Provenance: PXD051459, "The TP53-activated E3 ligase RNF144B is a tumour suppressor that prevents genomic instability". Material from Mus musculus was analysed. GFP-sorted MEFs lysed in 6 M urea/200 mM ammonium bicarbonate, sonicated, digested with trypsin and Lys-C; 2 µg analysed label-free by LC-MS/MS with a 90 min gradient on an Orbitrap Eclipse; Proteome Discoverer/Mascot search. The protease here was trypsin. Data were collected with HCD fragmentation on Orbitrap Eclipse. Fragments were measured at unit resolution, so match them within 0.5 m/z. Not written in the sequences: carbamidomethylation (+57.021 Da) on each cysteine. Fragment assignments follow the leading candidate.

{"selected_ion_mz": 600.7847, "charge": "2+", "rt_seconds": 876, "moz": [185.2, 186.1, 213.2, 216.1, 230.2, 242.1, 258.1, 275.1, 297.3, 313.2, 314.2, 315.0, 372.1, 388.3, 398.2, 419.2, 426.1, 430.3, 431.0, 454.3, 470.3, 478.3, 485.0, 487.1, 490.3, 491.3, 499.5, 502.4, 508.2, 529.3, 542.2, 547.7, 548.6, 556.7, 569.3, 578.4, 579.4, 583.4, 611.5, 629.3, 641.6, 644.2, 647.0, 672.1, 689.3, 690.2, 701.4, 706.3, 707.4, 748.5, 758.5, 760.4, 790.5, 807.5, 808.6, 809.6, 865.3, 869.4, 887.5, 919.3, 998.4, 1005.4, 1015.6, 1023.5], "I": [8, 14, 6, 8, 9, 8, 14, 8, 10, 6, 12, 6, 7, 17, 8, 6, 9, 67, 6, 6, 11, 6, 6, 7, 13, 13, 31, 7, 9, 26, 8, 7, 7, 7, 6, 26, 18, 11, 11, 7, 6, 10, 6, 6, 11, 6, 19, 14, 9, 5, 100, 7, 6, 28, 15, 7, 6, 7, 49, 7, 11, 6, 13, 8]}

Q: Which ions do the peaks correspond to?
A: 186.1 = b2, 258.1 = y2-H2O, 297.3 = b3-NH3, 314.2 = b3, 426.1 = b4-NH3, 430.3 = y4, 499.5 = y10-H2O++, 529.3 = y5, 644.2 = y6 or a7, 701.4 = y7, 758.5 = y8, 869.4 = y9-H2O, 887.5 = y9, 998.4 = y10-NH3 or a11, 1015.6 = y10

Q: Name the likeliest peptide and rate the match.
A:
* ANQEGGDVPGTR | 0.99

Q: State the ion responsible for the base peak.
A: For m/z 758.5, the assignment is y8: the last 8 residues (GGDVPGTR), charge 1+.

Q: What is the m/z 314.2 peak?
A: m/z 314.2 is identified as b3, representing the first 3 residues (ANQ), charge 1+.

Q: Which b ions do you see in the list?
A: b2 and b3.